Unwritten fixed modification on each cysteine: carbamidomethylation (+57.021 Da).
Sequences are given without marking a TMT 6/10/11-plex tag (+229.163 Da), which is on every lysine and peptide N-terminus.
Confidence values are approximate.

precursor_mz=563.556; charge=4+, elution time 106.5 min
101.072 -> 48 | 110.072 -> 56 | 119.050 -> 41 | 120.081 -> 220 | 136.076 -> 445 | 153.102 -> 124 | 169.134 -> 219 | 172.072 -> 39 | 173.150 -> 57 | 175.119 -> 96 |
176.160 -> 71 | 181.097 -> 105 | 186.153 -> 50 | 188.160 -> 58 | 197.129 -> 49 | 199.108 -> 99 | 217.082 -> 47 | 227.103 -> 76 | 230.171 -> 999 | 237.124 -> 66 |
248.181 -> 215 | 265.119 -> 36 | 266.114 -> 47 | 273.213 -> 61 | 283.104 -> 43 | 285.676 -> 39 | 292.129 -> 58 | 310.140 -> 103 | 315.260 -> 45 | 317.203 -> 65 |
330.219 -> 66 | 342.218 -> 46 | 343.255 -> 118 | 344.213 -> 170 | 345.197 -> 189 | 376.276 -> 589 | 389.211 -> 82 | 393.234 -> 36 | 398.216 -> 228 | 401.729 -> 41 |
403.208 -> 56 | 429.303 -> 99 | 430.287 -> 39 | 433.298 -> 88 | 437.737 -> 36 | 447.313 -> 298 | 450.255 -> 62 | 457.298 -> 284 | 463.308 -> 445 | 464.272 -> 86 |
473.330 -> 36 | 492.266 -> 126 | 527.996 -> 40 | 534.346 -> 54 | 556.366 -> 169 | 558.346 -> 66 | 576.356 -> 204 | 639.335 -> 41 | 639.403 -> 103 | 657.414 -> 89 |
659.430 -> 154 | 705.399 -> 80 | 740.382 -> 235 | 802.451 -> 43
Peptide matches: {"NLVTYQTDENGQPVSK": "good"}
Backbone bonds with an ion: 7 of 15
Precursor neutral mass: 2250.195 Da
Residues the ladder does not order: Y5-Q12, P13-V14
Identified fragments: 376.28 -> y1; 463.31 -> y2; 659.43 -> y4; 330.22 -> y4²⁺; 344.21 -> b1; 457.30 -> b2; 556.37 -> b3; 657.41 -> b4; 639.40 -> b4-H2O; 429.30 -> a2; 101.07 -> imm(Q); 136.08 -> imm(Y); 230.17 -> whole tag

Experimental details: Proteolysis: trypsin. Instrument: Q Exactive HF; fragmentation: HCD.